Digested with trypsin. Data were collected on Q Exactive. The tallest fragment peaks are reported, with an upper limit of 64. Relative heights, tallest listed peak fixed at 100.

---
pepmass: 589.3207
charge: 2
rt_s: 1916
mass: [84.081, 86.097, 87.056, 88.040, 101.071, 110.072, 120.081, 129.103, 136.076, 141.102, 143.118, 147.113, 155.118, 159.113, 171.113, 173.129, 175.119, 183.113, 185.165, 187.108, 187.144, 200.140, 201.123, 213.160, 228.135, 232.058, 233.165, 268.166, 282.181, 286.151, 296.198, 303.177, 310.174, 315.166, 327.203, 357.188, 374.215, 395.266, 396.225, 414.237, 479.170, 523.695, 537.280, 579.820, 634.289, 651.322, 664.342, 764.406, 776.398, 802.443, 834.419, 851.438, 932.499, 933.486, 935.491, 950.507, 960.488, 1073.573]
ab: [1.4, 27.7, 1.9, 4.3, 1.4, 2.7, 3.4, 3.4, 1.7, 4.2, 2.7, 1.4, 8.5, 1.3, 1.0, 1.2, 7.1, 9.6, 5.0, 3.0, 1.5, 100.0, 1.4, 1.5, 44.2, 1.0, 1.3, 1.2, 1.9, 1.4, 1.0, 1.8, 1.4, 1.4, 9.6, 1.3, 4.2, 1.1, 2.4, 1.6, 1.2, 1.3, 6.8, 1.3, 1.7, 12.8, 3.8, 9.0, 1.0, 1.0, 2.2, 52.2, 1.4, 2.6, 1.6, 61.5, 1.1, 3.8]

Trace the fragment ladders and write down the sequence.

The precursor at m/z 589.3207 with charge 2+ has a neutral mass of 1176.627 Da.

y ions read from the C-terminal end; the starting point is water plus a proton (19.018):
y1 175.119: +156.101 = R
y2 303.177: +128.058 = Q
y3 374.215: +71.038 = A
y4 537.280: +163.065 = Y
y5 651.322: +114.042 = N
y6 764.406: +113.084 = L/I
y7 851.438: +87.032 = S
y8 950.507: +99.069 = V
Subtract the last y ion from the whole peptide (MH+): 227.13 = a gap that may be A + R, or L/I + N, or Q + V (this step gives no order)

b series read N-terminus first; origin at a proton (1.007):
b2 228.135: +227.128 = a gap that may be A + R, or L/I + N, or Q + V (this step gives no order)
b3 327.203: +99.068 = V
b4 414.237: +87.034 = S

These steps get as far as <227.128>VSLNYAQR, leaving the gaps open. L = Leu or Ile.

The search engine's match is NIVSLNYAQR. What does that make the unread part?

227.128 Da is NI, whose residues add up to 227.127.
Its calculated mass is 1176.625 Da, and the precursor gives 1176.627.

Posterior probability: 0.99
Identified fragments: 86.097 is imm. L/I, 87.056 is a1, 101.071 is imm. Q, 136.076 is imm. Y, 159.113 is int(VS-28), 173.129 is int(SL-28), 175.119 is y1, 183.113 is int(SL-18), 185.165 is int(IV-28), 187.108 is int(VS), 200.140 is a2, 201.123 is int(SL), 213.160 is int(IV), 228.135 is b2, 286.151 is y2-17, 303.177 is y2, 310.174 is b3-17, 315.166 is int(SLN), 327.203 is b3, 357.188 is y3-17, 374.215 is y3, 396.225 is b4-18, 414.237 is b4, 537.280 is y4, 634.289 is y5-17, 651.322 is y5, 764.406 is y6, 834.419 is y7-17, 851.438 is y7, 932.499 is y8-18, 933.486 is y8-17, 950.507 is y8